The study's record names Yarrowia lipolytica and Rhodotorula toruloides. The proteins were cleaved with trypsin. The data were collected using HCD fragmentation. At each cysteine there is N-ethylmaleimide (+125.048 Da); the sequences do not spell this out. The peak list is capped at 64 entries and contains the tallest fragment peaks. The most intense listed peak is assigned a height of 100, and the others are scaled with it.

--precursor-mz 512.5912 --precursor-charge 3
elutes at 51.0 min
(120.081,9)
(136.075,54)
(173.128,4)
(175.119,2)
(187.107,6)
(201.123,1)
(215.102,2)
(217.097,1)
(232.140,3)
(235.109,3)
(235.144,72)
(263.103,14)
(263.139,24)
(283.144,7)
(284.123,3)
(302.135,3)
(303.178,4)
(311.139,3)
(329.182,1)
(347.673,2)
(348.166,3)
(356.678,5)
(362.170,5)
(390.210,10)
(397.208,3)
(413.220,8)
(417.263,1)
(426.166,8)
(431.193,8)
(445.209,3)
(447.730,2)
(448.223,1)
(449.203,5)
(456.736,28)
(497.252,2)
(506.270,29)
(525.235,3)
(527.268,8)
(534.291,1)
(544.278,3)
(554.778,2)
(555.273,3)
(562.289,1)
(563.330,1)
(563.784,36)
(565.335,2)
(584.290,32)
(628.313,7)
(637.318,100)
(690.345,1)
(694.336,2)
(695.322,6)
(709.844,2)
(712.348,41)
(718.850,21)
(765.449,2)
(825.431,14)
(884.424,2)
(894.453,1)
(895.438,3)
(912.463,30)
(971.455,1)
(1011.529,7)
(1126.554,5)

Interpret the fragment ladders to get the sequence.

Precursor neutral mass is 1534.752 Da (m/z 512.5912, charge state 3+).

y series, C-terminal residue first, counted from water plus a proton (19.018):
y1 175.119: +156.101 = R
y2 232.140: +57.021 = G
y3 303.178: +71.038 = A
y4 390.210: +87.032 = S
y5 527.268: +137.058 = H
y6 584.290: +57.022 = G
y7 712.348: +128.058 = Q
y8 825.431: +113.083 = L/I
y9 912.463: +87.032 = S
y10 1011.529: +99.066 = V
y11 1126.554: +115.025 = D
Whole peptide (MH+) minus the last y ion: 409.21 = a gap that this step does not resolve

The b ladder begins at 1.007 (a proton) and is read from the N-terminus:
b2 263.139: +262.132 = possibly V + Y
b4 525.235: +262.096 = possibly D + F, or M + M

b 263.139 plus y 1126.554 differs from the neutral mass plus two protons by 147.07 = F

Result: (262.132 Da)FDVSLQGHSAGR, incomplete where a mass is shown. L stands for leucine or isoleucine, which have the same mass.

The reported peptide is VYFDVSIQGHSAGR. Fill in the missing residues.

The gap of 262.132 is VY, calculated 262.132.
Whole peptide: calculated 1534.753 Da, measured 1534.752.

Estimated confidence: 0.99
What each peak is: [(120.081, "immonium F"), (136.075, "immonium Y"), (173.128, "int. SI-CO"), (175.119, "y_1"), (187.107, "int. VS"), (201.123, "int. SI"), (215.102, "int. DV"), (232.140, "y_2"), (235.109, "int. FD-CO"), (235.144, "a_2"), (263.103, "int. FD"), (263.139, "b_2"), (283.144, "int. YF-CO"), (284.123, "int. DVS-H2O"), (302.135, "int. DVS"), (303.178, "y_3"), (311.139, "int. YF"), (329.182, "int. SIQ"), (347.673, "y_7-H2O++"), (348.166, "y_7-NH3++"), (356.678, "y_7++"), (362.170, "int. FDV"), (390.210, "y_4"), (413.220, "y_8++"), (426.166, "int. YFD"), (447.730, "y_9-H2O++"), (448.223, "y_9-NH3++"), (449.203, "int. FDVS"), (456.736, "y_9++"), (506.270, "y_10++"), (525.235, "b_4"), (527.268, "y_5"), (554.778, "y_11-H2O++"), (555.273, "y_11-NH3++"), (563.784, "y_11++"), (584.290, "y_6"), (628.313, "y_12-H2O++"), (637.318, "y_12++"), (694.336, "y_7-H2O"), (695.322, "y_7-NH3"), (709.844, "y_13-H2O++"), (712.348, "y_7"), (718.850, "y_13++"), (825.431, "y_8"), (894.453, "y_9-H2O"), (895.438, "y_9-NH3"), (912.463, "y_9"), (1011.529, "y_10"), (1126.554, "y_11")]